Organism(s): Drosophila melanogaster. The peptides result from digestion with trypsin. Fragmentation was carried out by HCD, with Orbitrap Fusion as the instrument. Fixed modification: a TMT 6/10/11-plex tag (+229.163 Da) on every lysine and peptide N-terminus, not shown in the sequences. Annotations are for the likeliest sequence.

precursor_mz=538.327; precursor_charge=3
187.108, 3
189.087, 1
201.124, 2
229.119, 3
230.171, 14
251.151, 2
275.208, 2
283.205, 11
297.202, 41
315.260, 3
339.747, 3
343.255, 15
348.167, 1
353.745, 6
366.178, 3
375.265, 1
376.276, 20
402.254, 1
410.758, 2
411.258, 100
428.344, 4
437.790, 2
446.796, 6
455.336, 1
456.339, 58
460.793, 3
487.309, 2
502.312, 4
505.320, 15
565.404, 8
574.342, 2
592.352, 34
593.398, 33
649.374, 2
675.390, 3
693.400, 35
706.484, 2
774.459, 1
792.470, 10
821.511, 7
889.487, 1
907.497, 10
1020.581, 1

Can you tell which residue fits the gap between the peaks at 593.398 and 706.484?
For a gap of 113.086, the match is leucine or isoleucine (L/I), with residue mass 113.084.

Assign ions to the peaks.
376.276 y1 +K; 505.320 y2 +E; 592.352 y3 +S; 693.400 y4 +T; 792.470 y5 +V; 907.497 y6 +D; 1020.581 y7 +L; 343.255 b1 +L; 456.339 b2 +L; 593.398 b3 +H; 297.202 b3²⁺; 706.484 b4 +L; 353.745 b4²⁺; 821.511 b5 +D; 411.258 b5²⁺; 460.793 b6²⁺ +V; 487.309 y2-H2O; 574.342 y3-H2O; 675.390 y4-H2O; 774.459 y5-H2O; 889.487 y6-H2O; 402.254 b5-H2O²⁺; 502.312 b7-H2O²⁺; 315.260 a1; 428.344 a2; 565.404 a3; 189.087 TS internal; 201.124 VT internal; 229.119 LD internal; 251.151 LH internal; 366.178 HLD internal; 230.171 whole tag

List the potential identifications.
LLHLDVTSEK (confident)